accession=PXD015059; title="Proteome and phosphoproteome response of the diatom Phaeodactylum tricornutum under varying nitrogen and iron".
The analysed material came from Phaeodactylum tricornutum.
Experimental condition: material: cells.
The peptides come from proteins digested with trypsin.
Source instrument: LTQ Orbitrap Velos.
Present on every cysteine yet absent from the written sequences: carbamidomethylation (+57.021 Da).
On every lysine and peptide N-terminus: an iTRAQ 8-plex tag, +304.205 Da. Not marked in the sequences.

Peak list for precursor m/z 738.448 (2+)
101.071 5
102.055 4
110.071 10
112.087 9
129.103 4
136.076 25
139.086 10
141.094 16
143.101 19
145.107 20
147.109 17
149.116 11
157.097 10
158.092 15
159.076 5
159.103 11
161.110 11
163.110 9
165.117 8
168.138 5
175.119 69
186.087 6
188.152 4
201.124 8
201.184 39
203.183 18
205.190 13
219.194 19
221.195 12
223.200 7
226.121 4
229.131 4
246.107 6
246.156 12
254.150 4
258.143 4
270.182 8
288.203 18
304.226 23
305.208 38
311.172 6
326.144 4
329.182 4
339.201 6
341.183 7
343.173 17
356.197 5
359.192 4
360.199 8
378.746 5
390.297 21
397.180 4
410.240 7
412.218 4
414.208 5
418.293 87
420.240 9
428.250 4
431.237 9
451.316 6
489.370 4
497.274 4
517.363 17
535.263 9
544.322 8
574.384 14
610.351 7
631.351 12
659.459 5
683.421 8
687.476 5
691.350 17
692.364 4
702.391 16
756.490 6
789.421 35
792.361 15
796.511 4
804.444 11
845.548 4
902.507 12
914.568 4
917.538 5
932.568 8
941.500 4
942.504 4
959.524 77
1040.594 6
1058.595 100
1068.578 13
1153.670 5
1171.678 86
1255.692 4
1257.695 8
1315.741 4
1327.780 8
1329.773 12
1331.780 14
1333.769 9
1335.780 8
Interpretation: IVGLSASLANAR (almost certain)
Mods: only the fixed ones
Share of listed intensity explained: 48%
Bonds covered: 11 of 11
Protein: RNA helicase (PHATRDRAFT_21388, B7G2L8)
Measured neutral mass: 1474.881 Da
Assigned peaks:
mz,ion
1058.595,y(11)
418.293,b(1)
959.524,y(10)
175.119,y(1)
789.421,y(8)
390.297,a(1)
517.363,b(2)
343.173,y(3)-NH3
702.391,y(7)
158.092,y(1)-NH3
574.384,b(3)
631.351,y(6)
902.507,y(9)
246.156,y(2)
157.097,internal VG
112.087,immonium R-NH3
431.237,y(4)
360.199,y(3)
932.568,b(7)
201.124,internal LS
270.182,internal VGL
544.322,y(5)
1040.594,y(11)-H2O
246.107,internal SAS
756.490,b(5)-H2O
186.087,internal AN
414.208,y(4)-NH3
687.476,b(4)
159.076,internal SA
359.192,internal LSAS
489.370,a(2)
845.548,b(6)
258.143,internal GLS
942.504,y(10)-NH3
229.131,y(2)-NH3
914.568,b(7)-H2O
329.182,internal GLSA
129.103,internal VG-CO
941.500,y(10)-H2O